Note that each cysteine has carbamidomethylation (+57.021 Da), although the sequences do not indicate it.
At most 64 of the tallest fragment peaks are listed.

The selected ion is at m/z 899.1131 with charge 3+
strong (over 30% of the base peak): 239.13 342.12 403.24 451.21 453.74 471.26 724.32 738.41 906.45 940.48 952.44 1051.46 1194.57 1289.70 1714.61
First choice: HTPELSQLVVNAGGVAAVIDCIGSCK (confidence 60%)
Interpreted peaks: y4 at 451.21, b8^2 at 453.74, y6 at 724.32, y8 at 952.44, b12 at 1289.70

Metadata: Organisms in this study: Pan troglodytes and Pongo pygmaeus. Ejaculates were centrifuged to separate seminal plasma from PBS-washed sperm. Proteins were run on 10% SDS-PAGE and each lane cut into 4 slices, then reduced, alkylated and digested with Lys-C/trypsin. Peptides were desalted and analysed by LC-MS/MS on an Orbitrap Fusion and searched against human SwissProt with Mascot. The sample: material: sperm cells. Proteolysis was carried out with trypsin. Spectra from Orbitrap Fusion.